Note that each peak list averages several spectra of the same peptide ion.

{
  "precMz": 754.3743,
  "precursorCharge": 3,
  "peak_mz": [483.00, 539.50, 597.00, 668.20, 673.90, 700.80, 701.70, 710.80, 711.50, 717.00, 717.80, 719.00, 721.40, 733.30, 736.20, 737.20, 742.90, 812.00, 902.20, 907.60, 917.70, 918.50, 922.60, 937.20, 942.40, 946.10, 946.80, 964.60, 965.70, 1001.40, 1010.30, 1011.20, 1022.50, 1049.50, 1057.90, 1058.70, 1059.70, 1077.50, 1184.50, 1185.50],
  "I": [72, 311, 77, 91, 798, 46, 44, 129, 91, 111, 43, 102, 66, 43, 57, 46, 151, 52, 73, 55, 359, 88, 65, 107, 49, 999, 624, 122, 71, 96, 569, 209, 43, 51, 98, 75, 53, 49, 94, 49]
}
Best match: IEKGPNWEDDLGGEFDKLAK, secure, 99%
Modified residues: none
Chemical formula: C101H153N25O34
Source protein: Respiratory nitrate reductase 1 beta chain (narH, P11349)
Residues: 138-157
Organism: Escherichia coli
Marked peaks:
721.40 → y6
907.60 → y8
964.60 → y9
1077.50 → y10
539.50 → y10^2+
597.00 → y11^2+
719.00 → y13^2+
812.00 → y14^2+
917.70 → y16^2+
946.10 → y17^2+
1010.30 → y18^2+
673.90 → y18^3+
717.00 → y19^3+
1184.50 → b10
902.20 → b16^2+
1022.50 → b18^2+
1057.90 → b19^2+
1001.40 → y18-H2O^2+ or y18-NH3^2+
965.70 → y9 13C
1185.50 → b10 13C

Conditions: Material from Escherichia coli was analysed. MS2 fragmentation method: CID. Fragment masses are of low resolution, good to about 0.5 m/z.